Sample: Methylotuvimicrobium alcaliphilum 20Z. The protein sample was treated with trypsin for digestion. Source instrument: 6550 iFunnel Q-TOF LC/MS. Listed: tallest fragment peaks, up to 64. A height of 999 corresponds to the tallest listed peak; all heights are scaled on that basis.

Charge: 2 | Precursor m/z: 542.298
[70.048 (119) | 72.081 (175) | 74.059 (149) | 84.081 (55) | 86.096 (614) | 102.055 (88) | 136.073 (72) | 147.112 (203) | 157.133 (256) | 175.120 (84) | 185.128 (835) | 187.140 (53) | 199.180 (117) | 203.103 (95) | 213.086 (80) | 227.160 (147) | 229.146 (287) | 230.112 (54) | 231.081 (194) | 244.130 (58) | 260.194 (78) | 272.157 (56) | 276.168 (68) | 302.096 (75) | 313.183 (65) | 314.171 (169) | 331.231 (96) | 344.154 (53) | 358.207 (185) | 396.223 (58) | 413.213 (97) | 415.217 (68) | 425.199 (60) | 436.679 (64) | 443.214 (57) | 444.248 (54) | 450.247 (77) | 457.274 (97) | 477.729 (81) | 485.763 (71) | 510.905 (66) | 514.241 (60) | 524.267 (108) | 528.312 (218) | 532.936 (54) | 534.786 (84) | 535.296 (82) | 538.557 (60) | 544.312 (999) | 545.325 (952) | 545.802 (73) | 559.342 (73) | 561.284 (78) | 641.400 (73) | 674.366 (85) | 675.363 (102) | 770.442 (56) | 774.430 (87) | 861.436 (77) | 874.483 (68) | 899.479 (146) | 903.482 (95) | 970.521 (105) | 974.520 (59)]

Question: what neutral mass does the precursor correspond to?
The expression (m/z − 1.00728) × 2 evaluates to 1082.581 Da.

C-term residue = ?
K, that is, lysine.

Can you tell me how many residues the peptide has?
A total of 10 residues.

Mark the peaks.
m/z 185.13: b2
m/z 86.10: imm(L/I)
m/z 157.13: a2
m/z 528.31: y5
m/z 147.11: y1
m/z 358.21: y3
m/z 72.08: imm(V)
m/z 314.17: b3
m/z 899.48: y8
m/z 970.52: y9
m/z 457.27: y4
m/z 102.06: imm(E)
m/z 450.25: y8++
m/z 641.40: y6
m/z 485.76: y9++
m/z 415.22: a4
m/z 425.20: b4-H2O
m/z 443.21: b4
m/z 770.44: y7
m/z 84.08: imm(K-NH3)

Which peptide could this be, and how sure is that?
{"IAEELAVNPK": 0.90}

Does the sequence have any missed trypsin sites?
Missed sites: 0.

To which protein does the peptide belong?
Transcription accessory protein TEX (MEALZ_3394, G4SUA8), residues 7 to 16.